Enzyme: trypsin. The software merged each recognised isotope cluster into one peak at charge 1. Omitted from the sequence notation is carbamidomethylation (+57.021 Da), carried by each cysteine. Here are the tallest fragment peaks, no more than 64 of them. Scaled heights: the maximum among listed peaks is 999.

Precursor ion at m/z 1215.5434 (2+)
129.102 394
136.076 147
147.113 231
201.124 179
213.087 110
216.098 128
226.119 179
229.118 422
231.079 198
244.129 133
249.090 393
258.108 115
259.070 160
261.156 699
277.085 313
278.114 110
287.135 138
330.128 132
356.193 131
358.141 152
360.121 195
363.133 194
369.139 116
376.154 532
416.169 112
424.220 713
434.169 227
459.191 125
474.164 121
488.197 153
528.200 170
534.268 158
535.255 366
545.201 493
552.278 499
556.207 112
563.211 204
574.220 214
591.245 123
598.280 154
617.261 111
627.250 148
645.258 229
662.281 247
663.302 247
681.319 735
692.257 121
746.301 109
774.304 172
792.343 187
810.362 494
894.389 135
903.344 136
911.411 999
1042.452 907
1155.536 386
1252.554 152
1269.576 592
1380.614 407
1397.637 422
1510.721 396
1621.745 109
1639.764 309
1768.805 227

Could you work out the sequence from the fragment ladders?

Precursor m/z 1215.5434 at 2+ works out to 2429.072 Da neutral mass.

y ladder, read from the C-terminal end, beginning with water plus a proton (19.018):
y1 147.113: +128.095 = K
y2 261.156: +114.043 = N
y3 424.220: +163.064 = Y
y4 552.278: +128.058 = Q
y5 681.319: +129.041 = E
y6 810.362: +129.043 = E
y7 911.411: +101.049 = T
y8 1042.452: +131.041 = M
y9 1155.536: +113.084 = L/I
y10 1269.576: +114.040 = N
y11 1397.637: +128.061 = Q
y12 1510.721: +113.084 = L/I
y13 1639.764: +129.043 = E
y14 1768.805: +129.041 = E
Gap from the last y ion to MH+: 661.27 = an open gap

b ladder (N-terminus first), start = proton (1.007):
b2 229.118: +228.111 = possibly D + L/I, or E + V, or M + P (order not shown)
b3 376.154: +147.036 = M(+15.99)
b5 591.245: +215.091 = possibly N + T, or Q + S (order not shown)
b6 662.281: +71.036 = A

So far the sequence reads [228.111]M(+15.99)[215.091]AEELQNLMTEEQYNK, with masses in place of the unread parts. Any L could be I.

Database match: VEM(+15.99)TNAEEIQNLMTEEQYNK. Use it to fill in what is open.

- VE: calculated 228.111, observed 228.111
- TN: calculated 215.091, observed 215.091
Calculated mass 2429.073 Da; observed 2429.072 Da.

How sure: almost certain
Ion assignments:
y1 +K 147.113
y2 +N 261.156
y3 +Y 424.220
y4 +Q 552.278
y5 +E 681.319
y6 +E 810.362
y7 +T 911.411
y8 +M 1042.452
y9 +L 1155.536
y10 +N 1269.576
y11 +Q 1397.637
y12 +I 1510.721
y13 +E 1639.764
y14 +E 1768.805
b2 +VE 229.118
b3 +M(+15.99) 376.154
b5 +TN 591.245
b6 +A 662.281
y1-H2O 129.102
y2-NH3 244.129
y4-H2O 534.268
y4-NH3 535.255
y7-NH3 894.389
y10-NH3 1252.554
y11-NH3 1380.614
y13-H2O 1621.745
b3-H2O 358.141
b4-H2O 459.191
b5-NH3 574.220
b6-CH4SO 598.280
b6-NH3 645.258
b7-NH3 774.304
b8-NH3 903.344
a2 201.124
int. TN 216.098
int. M(+15.99)T-H2O 231.079
int. M(+15.99)T 249.090
int. EQ 258.108
int. EM(+15.99) 277.085
int. YN 278.114
int. TNA 287.135
int. AEE 330.128
int. IQN 356.193
int. M(+15.99)TN 363.133
int. M(+15.99)TNA 434.169
int. TEEQ 488.197
imm. Y 136.076